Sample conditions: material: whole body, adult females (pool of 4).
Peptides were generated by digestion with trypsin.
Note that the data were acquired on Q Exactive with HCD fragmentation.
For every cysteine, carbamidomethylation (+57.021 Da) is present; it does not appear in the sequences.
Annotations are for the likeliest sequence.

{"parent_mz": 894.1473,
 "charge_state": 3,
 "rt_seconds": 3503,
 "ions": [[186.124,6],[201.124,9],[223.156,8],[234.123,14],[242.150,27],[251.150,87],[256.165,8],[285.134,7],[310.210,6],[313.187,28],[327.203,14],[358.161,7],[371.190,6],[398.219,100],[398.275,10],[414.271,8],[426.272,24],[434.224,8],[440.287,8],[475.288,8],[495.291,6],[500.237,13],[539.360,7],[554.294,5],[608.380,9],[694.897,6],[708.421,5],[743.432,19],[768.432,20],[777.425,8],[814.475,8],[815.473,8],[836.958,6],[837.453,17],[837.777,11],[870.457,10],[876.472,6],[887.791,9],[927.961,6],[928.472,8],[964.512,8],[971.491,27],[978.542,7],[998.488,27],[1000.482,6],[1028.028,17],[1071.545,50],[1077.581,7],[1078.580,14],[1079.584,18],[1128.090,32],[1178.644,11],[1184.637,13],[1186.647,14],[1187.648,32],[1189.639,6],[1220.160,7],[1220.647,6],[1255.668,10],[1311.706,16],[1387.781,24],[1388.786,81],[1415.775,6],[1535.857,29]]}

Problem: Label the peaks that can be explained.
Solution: y4 (475.288), y8 (964.512), y11 +PHL (1311.706), y13^2 +KN (777.425), y15^2 +AD (870.457), y16^2 +D (927.961), y17^2 +S (971.491), y18^2 +I (1028.028), y19^2 +S (1071.545), y20^2 +L (1128.090), y21^2 +L (1184.637), y22^2 +A (1220.160), b3 +AVA (242.150), b4 +A (313.187), b5 +L (426.272), b6 +L (539.360), b7-H2O (608.380), a5 (398.275), int AAL (256.165)

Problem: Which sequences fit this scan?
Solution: AVAALLSISDADKNPHLNEFVSQIK (almost certain)
Probably co-isolated: IHFPLVTYAPVISAEK, charge 2, m/z 893.00; its peaks: b2 (251.150), b3 (398.219), y4 (434.224), y7 (743.432), y10 (1078.580), y13 (1387.781)